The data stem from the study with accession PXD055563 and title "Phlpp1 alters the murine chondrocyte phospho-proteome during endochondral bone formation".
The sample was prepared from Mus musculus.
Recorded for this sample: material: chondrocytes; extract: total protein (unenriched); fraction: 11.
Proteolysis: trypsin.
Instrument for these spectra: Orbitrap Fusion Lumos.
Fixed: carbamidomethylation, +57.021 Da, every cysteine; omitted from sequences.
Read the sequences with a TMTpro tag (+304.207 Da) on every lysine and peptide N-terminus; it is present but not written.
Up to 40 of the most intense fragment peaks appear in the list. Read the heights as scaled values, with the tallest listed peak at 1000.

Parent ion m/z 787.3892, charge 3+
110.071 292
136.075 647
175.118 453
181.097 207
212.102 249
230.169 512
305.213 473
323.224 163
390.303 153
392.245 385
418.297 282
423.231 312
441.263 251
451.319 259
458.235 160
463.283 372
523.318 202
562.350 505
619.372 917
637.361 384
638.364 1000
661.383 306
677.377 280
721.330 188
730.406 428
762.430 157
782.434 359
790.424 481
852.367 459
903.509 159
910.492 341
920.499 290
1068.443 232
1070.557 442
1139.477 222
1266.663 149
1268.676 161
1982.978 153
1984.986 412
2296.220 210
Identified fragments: y1 at 175.118, y6 at 721.330, y7 at 852.367, y9 at 1068.443, y10 at 1139.477, b1 at 392.245, b2 at 463.283, b3 at 562.350, b4 at 619.372, b5 at 782.434, b6 at 910.492, imm. Y at 136.075, whole tag at 305.213
Best match: SAVGYQPTLATDMGTMQER (prob. 0.99)
Modified residues: only the fixed ones
Chemical formula: C93[13C]7H163N25[15N]2O34S2
Monoisotopic mass: 2359.1473 Da
Precursor error: -0.6 ppm
Share of listed intensity explained: 41%
Backbone bonds with an ion: 11 of 18
Source protein: ATP synthase F(1) complex catalytic subunit beta, mitochondrial (Atp5f1b, P56480)
Species: Mus musculus
Peptide ends: one end was not made by the enzyme
Order not fixed by the main ion series: P7-L9, T11-D12, G14-E18